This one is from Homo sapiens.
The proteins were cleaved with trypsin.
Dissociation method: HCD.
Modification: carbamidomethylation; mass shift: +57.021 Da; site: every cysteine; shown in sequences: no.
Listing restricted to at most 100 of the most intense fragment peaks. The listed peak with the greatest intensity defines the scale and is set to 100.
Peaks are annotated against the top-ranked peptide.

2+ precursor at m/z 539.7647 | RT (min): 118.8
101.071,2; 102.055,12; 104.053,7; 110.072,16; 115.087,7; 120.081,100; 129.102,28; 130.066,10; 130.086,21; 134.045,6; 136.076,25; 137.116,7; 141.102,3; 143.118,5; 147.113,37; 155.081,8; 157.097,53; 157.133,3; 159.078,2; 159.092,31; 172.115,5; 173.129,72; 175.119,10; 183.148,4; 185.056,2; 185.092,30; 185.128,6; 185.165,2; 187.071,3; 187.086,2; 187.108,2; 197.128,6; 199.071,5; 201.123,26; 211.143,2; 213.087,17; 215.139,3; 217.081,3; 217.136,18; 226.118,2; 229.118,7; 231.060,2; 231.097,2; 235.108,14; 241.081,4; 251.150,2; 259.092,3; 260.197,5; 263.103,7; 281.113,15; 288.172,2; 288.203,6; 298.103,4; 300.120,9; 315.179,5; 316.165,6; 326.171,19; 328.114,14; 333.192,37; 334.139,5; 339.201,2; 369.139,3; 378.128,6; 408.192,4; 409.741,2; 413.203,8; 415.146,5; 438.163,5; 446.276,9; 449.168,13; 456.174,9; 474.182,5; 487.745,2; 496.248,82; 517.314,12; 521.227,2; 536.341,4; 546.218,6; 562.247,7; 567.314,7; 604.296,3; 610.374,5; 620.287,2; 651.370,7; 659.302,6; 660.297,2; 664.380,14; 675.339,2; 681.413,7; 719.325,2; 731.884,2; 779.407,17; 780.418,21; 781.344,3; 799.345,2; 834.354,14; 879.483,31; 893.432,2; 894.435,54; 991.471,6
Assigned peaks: {"147.11": "y1+", "333.19": "y2+", "446.28": "y3+", "517.31": "y4+", "664.38": "y5+", "779.41": "y6+", "894.44": "y7+", "496.25": "y8++", "185.09": "b2+", "300.12": "b3+", "415.15": "b4+", "129.10": "y1-H2O+", "130.09": "y1-NH3+", "315.18": "y2-H2O+", "316.17": "y2-NH3+", "157.10": "a2+", "157.13": "internal AL-CO", "185.13": "internal AL", "213.09": "internal PN[Deamidated]", "231.06": "internal N[Deamidated]D", "235.11": "internal DF-CO", "263.10": "internal DF", "328.11": "internal PN[Deamidated]D", "334.14": "internal DFA", "378.13": "internal N[Deamidated]DF", "449.17": "internal N[Deamidated]DFA", "546.22": "internal PN[Deamidated]DFA", "659.30": "internal PN[Deamidated]DFAL", "120.08": "imm. F", "159.09": "imm. W"}
Peptide: SPN[Deamidated]DFALWK, firm
PTMs: deamidation on N3
Backbone bonds with an ion: 8 of 8
Protein: Cysteine--tRNA ligase, cytoplasmic (CARS1, P49589)
Organism: Homo sapiens
Precursor neutral mass: 1077.515 Da